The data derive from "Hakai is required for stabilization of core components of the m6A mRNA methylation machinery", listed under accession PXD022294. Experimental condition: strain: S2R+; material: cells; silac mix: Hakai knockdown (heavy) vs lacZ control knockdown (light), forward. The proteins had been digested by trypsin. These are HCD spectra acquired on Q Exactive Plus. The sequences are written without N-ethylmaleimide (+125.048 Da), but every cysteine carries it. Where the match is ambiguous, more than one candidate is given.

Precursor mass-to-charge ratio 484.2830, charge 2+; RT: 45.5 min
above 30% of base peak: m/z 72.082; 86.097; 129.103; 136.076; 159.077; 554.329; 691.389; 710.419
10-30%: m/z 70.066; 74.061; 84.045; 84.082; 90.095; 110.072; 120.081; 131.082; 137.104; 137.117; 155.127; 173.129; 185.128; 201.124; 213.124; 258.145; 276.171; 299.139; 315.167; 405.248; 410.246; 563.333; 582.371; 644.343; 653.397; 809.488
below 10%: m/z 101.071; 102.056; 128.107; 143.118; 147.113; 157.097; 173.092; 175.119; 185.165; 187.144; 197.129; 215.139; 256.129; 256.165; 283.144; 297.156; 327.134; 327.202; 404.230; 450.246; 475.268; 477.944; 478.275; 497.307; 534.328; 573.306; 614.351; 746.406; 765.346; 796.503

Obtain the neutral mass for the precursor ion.
The m/z less the proton mass (1.00728), all multiplied by 2, is 966.551 Da.

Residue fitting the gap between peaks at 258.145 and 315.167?
The spacing comes out at 57.022. That corresponds to glycine (G), residue mass 57.021.

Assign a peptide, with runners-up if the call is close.
SAVGVGQLAR[+10.0083]
Estimated probability: 99%

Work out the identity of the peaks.
immonium V = 72.082 | immonium Q-NH3 = 84.045 | immonium L/I = 86.097 | immonium Q = 101.071 | internal-VG-CO = 129.103 | a2 = 131.082 | internal-VG = 157.097 | b2 = 159.077 | y1 = 185.128 | y2 = 256.165 | b3 = 258.145 | b4-H2O = 297.156 | b4 = 315.167 | y6²⁺ = 327.202 | y8²⁺ = 405.248 | y4 = 497.307 | y5 = 554.329 | y6 = 653.397 | y7 = 710.419 | y8 = 809.488

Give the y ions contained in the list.
y1, y2, y4, y5, y6, y7 and y8.